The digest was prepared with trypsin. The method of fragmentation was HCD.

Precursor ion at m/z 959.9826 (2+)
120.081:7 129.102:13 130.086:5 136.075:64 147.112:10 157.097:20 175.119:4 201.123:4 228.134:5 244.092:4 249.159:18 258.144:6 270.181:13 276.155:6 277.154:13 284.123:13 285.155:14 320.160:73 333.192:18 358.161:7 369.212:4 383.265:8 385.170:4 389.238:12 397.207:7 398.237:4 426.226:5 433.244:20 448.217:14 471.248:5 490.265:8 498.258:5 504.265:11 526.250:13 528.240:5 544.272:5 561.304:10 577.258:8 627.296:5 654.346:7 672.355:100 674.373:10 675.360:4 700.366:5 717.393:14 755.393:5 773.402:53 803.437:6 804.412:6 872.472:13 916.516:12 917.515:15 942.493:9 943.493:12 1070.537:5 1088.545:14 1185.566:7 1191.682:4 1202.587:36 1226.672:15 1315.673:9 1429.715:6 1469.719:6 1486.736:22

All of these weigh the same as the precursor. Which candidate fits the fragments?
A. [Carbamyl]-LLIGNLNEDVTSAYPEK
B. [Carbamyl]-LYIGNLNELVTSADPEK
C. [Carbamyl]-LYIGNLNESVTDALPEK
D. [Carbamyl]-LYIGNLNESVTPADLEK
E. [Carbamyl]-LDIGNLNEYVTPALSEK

Answer: D

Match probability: 99%
Assigned peaks: 147.112 = y1; 276.155 = y2; 389.238 = y3; 504.265 = y4; 672.355 = y6; 773.402 = y7; 872.472 = y8; 1088.545 = y10; 1202.587 = y11; 1315.673 = y12; 1429.715 = y13; 1486.736 = y14; 157.097 = b1; 320.160 = b2; 433.244 = b3; 490.265 = b4; 717.393 = b6; 130.086 = y1-NH3; 258.144 = y2-H2O; 654.346 = y6-H2O; 755.393 = y7-H2O; 471.248 = y9-H2O++; 1070.537 = y10-H2O; 1185.566 = y11-NH3; 1469.719 = y14-NH3; 700.366 = b6-NH3; 129.102 = a1; 201.123 = VT internal; 228.134 = NL internal; 244.092 = NE internal; 249.159 = YI-CO internal; 277.154 = YI internal; 284.123 = PAD internal; 285.155 = IGN internal; 358.161 = DLE internal; 369.212 = VTPA internal; 385.170 = TPAD internal; 397.207 = PADL internal; 398.237 = IGNL internal; 448.217 = YIGN internal; 526.250 = PADLE internal; 136.075 = immonium Y